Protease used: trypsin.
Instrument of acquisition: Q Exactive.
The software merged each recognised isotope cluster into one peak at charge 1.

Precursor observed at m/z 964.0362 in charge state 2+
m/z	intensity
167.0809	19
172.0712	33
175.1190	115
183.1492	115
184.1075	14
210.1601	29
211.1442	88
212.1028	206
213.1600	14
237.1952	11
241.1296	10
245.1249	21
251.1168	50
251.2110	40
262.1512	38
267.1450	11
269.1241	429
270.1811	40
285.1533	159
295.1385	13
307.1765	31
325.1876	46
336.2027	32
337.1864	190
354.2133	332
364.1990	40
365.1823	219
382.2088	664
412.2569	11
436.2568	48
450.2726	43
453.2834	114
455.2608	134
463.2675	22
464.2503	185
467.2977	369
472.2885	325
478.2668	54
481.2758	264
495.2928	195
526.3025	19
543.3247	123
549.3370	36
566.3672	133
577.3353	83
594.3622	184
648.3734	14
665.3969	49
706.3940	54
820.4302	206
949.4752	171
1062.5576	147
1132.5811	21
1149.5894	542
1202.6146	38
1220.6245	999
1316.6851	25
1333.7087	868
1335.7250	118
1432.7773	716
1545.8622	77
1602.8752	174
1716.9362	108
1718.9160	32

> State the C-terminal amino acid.
Arginine, i.e. R.

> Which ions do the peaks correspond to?
- y11, 1220.62
- y12, 1333.71
- y13, 1432.78
- b4, 382.21
- y10, 1149.59
- int(PNG), 269.12
- a5, 467.30
- a4, 354.21
- y4, 472.29
- int(PNGLV), 481.28
- b4-NH3, 365.18
- int(PN), 212.10
- y7, 820.43
- b5, 495.29
- b6, 594.36
- y15, 1602.88
- y8, 949.48
- int(NGL), 285.15
- y9, 1062.56
- y4-NH3, 455.26
- a6, 566.37
- y5, 543.32
- a2, 183.15
- y1, 175.12
- y16, 1716.94
- b2, 211.14
- b6-NH3, 577.34
- y14, 1545.86
- b5-NH3, 478.27
- y6, 706.39
- b3, 325.19
- b4-H2O, 364.20
- int(GLV), 270.18
- y11-H2O, 1202.61
- y2, 262.15
- int(NG), 172.07
- b3-H2O, 307.18
- y12-NH3, 1316.69
- y2-NH3, 245.12
- y5-NH3, 526.30
- int(LV), 213.16
- int(PN-CO), 184.11

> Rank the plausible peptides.
LPNGLVIASLENYAPLSR
Conf.: 99%
Not ruled out: none

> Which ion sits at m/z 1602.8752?
m/z: 1602.8752 | Ion: y15 | Description: the last 15 residues (GLVIASLENYAPLSR), charge 1+

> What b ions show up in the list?
b2, b3, b4, b5 and b6.

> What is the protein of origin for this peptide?
Cytochrome b-c1 complex subunit 2, mitochondrial (Uqcrc2, Q9DB77), residues 43 to 60.